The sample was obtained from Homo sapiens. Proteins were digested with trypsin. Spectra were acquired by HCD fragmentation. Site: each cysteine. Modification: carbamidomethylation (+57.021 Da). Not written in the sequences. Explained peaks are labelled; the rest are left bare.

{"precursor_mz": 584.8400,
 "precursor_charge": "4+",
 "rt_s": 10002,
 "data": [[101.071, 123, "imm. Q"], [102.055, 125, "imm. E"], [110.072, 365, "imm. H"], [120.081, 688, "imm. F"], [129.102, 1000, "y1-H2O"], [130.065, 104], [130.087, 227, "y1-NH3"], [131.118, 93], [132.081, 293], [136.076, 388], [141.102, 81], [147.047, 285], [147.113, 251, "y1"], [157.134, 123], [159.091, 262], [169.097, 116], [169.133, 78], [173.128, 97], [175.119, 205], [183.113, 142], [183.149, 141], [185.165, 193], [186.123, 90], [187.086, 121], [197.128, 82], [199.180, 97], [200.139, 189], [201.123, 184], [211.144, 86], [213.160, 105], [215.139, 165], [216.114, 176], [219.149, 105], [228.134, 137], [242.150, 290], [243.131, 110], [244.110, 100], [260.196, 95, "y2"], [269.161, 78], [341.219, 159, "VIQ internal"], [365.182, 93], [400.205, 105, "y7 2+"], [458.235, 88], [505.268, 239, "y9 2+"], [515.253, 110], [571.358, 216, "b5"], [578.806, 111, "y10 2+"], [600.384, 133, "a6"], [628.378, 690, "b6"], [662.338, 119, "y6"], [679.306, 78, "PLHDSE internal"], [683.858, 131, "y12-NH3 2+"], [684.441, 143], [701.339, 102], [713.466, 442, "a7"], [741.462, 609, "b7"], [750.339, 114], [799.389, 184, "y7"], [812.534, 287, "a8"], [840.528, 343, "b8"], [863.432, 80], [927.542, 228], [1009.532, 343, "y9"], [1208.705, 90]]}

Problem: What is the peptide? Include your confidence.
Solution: RLLTSGIVIQVFPLHDSEALK (firm, 99%)

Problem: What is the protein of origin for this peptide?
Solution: Anoctamin-10 (ANO10, Q9NW15), residues 160 to 180.

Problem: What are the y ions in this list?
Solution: y1, y2, y6, y7, y9 and y10.